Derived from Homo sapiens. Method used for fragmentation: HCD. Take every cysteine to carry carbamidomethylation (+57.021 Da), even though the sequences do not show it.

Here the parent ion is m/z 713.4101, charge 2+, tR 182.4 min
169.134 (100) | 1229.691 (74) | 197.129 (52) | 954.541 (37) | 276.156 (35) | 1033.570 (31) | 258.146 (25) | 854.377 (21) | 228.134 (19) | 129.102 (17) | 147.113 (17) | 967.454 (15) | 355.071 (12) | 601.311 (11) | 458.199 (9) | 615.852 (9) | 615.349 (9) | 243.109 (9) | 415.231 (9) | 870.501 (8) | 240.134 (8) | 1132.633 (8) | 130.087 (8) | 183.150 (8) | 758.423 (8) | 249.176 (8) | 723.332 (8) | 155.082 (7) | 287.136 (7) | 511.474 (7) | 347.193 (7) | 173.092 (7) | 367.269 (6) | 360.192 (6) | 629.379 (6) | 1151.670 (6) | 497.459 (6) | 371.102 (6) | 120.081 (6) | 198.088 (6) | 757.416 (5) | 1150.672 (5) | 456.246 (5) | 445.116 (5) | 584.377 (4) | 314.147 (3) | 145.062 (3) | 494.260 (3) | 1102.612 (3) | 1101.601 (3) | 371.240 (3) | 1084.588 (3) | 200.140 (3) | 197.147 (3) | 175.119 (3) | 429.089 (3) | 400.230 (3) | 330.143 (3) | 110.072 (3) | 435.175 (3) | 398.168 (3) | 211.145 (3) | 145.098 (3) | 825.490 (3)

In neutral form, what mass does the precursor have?
Mass (neutral) 1424.806 Da, computed as (m/z − 1.00728) × 2.

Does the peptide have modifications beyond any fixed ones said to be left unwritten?
No, nothing to report.

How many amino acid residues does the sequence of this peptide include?
The peptide is 12 residues long.

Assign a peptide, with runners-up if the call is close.
1) PVPVYLRPLDEK (confidence 0.99)

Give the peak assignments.
147.113 y1; 276.156 y2; 601.311 y5; 757.416 y6; 870.501 y7; 1033.570 y8; 1132.633 y9; 1229.691 y10; 615.349 y10^2; 197.129 b2; 825.490 b7; 1150.672 b10; 129.102 y1-18; 130.087 y1-17; 258.146 y2-18; 169.134 a2; 183.150 internal PL-28; 211.145 internal PL; 360.192 internal PVY; 629.379 internal PVYLR; 615.852 y10^2 M+1; 1151.670 b10 M+1

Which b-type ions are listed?
b2, b7 and b10.

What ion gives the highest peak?
m/z 169.134 corresponds to a2, i.e. the first 2 residues (PV), charge 1+, minus CO.

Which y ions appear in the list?
y1, y2, y5, y6, y7, y8, y9 and y10.

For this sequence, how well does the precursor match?
Theoretical m/z = 713.4087, thus error = +2.0 ppm.